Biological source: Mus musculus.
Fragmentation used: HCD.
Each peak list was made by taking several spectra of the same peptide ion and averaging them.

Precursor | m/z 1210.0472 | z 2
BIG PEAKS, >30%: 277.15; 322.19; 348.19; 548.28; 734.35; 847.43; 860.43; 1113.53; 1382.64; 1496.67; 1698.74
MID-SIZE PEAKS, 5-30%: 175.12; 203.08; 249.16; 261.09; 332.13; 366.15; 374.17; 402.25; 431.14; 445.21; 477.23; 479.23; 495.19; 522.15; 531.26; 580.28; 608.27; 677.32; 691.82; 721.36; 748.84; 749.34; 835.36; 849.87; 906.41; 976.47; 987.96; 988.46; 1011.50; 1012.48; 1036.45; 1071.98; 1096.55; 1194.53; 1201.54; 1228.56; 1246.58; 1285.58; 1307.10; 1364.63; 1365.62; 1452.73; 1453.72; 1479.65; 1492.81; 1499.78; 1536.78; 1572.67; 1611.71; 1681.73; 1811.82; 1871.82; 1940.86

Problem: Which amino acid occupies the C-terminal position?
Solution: R, arginine.

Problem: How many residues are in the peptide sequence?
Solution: Its length is 21 residues.

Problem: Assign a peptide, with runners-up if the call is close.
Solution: IYAMEISDNPGDHELGEPEFR
Estimated confidence: 0.99

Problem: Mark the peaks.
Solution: y1+ at 175.12 | y2+ at 322.19 | y4+ at 548.28 | y5+ at 677.32 | y6+ at 734.35 | y7+ at 847.43 | y8+ at 976.47 | y9+ at 1113.53 | y10+ at 1228.56 | y11+ at 1285.58 | y12+ at 1382.64 | y12++ at 691.82 | y13+ at 1496.67 | y13++ at 748.84 | y14+ at 1611.71 | y15+ at 1698.74 | y15++ at 849.87 | y16+ at 1811.82 | y16++ at 906.41 | y17+ at 1940.86 | y18++ at 1036.45 | y19++ at 1071.98 | b2+ at 277.15 | b3+ at 348.19 | b4+ at 479.23 | b5+ at 608.27 | b6+ at 721.36 | b14+ at 1572.67 | b17+ at 1871.82 | y4-NH3+ at 531.26 | y12-H2O+ at 1364.63 | y12-NH3+ at 1365.62 | y13-NH3+ at 1479.65 | a2+ at 249.16 | a5+ at 580.28 | p-NH3++ at 1201.54 | int AM at 203.08 | int ME at 261.09 | int AME at 332.13 | int YAM at 366.15 | int MEI at 374.17 | int AMEI at 445.21 | int YAME at 495.19 | y13++ M+1 at 749.34

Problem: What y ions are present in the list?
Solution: y1, y2, y4, y5, y6, y7, y8, y9, y10, y11, y12, y13, y14, y15, y16, y17, y18 and y19.